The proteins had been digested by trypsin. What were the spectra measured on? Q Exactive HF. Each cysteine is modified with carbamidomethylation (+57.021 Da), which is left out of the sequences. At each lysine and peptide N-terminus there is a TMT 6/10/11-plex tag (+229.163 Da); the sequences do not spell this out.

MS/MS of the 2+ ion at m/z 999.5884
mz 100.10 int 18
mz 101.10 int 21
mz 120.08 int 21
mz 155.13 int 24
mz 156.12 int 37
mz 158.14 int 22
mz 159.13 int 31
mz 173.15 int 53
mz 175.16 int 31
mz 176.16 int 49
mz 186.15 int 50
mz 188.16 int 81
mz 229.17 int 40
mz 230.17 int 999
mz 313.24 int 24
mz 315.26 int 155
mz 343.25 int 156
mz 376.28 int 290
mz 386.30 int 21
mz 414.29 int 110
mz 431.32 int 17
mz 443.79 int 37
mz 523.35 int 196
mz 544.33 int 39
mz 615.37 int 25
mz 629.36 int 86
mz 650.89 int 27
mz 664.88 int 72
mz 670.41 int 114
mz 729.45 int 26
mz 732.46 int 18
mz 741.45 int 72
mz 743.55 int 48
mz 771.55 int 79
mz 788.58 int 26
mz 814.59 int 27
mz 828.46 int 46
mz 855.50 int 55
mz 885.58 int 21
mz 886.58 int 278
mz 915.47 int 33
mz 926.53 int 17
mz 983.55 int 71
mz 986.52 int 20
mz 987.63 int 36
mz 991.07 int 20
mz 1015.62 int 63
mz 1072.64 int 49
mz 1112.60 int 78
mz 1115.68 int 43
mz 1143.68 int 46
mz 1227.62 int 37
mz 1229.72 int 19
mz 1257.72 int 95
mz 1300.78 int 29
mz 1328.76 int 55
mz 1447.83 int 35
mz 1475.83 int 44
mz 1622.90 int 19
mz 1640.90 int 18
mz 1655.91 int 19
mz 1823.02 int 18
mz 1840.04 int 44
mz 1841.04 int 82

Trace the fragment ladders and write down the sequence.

Precursor record: m/z 999.5884 | charge 2+ | neutral mass 1997.162 Da.

Starting from water plus a proton (19.018), the y series reads from the C-terminus:
y1 376.28: +357.26 = K(+229.16)
y2 523.35: +147.07 = F
y3 670.41: +147.06 = F
y4 741.45: +71.04 = A
y5 855.50: +114.05 = N
y6 926.53: +71.03 = A
y7 983.55: +57.02 = G
y8 1112.60: +129.05 = E
y9 1227.62: +115.02 = D
y11 1655.91: +428.29 = a gap (could be A + K(+229.16), in either order)
Intact peptide (MH+) less the final y ion: 342.26 = L/I with the terminal +229.16

b-ion ladder, read starting at the N-terminus, from a single proton (1.007):
b1 343.25: +342.24 = L/I with the terminal +229.16
b2 414.29: +71.04 = A
b3 771.55: +357.26 = K(+229.16)
b4 886.58: +115.03 = D
b5 1015.62: +129.04 = E
b6 1072.64: +57.02 = G
b7 1143.68: +71.04 = A
b8 1257.72: +114.04 = N
b9 1328.76: +71.04 = A
b10 1475.83: +147.07 = F
b11 1622.90: +147.07 = F
Taking water and the last b ion from MH+ leaves 357.26 = K(+229.16)

Matched to IAKDEGANAFFK, 1997.155 Da calc. Note that the steps do not separate L from I.

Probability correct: 99%
Peaks accounted for:
- 230.17: cleaved tag
- 376.28: y1
- 886.58: b4
- 523.35: y2
- 343.25: b1
- 315.26: a1
- 670.41: y3
- 414.29: b2
- 1257.72: b8
- 629.36: b8++
- 771.55: b3
- 1112.60: y8
- 741.45: y4
- 664.88: b9++
- 983.55: y7
- 1015.62: b5
- 1328.76: b9
- 855.50: y5
- 1072.64: b6
- 743.55: a3
- 1143.68: b7
- 828.46: y11++
- 1475.83: b10
- 1115.68: a7
- 544.33: int(AKD)
- 1227.62: y9
- 987.63: a5
- 1447.83: a10
- 386.30: a2
- 120.08: immonium F
- 991.07: precursor-NH3++
- 1622.90: b11
- 1655.91: y11
- 1229.72: a8
- 926.53: y6